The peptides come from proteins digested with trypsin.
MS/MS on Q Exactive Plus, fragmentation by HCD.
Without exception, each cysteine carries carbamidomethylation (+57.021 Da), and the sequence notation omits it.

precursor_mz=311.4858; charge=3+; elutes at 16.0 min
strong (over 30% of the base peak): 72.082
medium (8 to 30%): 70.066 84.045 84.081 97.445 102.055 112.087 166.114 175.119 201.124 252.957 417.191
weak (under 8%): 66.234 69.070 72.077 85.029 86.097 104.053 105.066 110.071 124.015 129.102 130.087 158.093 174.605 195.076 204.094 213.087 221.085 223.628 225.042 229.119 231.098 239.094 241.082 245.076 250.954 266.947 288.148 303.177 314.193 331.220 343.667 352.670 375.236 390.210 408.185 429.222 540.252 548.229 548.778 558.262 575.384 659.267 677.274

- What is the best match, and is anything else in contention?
  VEEEDRR - firm, 99%

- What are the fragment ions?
  175.119 [y1 +R], 331.220 [y2 +R], 166.114 [y2(2+)], 223.628 [y3(2+) +D], 288.148 [y4(2+) +E], 352.670 [y5(2+) +E], 417.191 [y6(2+) +E], 229.119 [b2 +VE], 158.093 [y1-17], 314.193 [y2-17], 429.222 [y3-17], 558.262 [y4-17], 343.667 [y5-18(2+)], 408.185 [y6-18(2+)], 201.124 [a2], 245.076 [int ED], 72.082 [immonium V], 84.045 [immonium E-18], 102.055 [immonium E], 112.087 [immonium R-17]

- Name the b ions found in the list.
  b2.